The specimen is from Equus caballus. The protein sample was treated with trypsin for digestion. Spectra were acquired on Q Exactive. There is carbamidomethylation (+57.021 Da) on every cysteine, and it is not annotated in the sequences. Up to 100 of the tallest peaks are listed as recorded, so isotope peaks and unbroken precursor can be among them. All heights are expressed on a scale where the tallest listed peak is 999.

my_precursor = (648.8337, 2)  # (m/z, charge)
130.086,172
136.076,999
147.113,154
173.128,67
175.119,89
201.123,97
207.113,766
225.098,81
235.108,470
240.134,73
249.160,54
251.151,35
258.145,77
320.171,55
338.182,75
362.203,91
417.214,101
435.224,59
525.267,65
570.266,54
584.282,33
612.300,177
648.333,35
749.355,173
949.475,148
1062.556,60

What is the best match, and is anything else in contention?
AYISIHSYSQK
Confidence: very strong, 99%

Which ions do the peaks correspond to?
147.113 y1; 362.203 y3; 525.267 y4; 612.300 y5; 749.355 y6; 949.475 y8; 1062.556 y9; 235.108 b2; 435.224 b4; 130.086 y1-NH3; 258.145 y2-NH3; 417.214 b4-H2O; 207.113 a2; 173.128 internal IS-CO; 201.123 internal IS; 225.098 internal HS; 251.151 internal IH; 320.171 internal SIH-H2O; 338.182 internal SIH; 136.076 immonium Y

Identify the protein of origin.
Carboxypeptidase B2 (CPB2, A0A5F5PLV2), residues 305 to 315.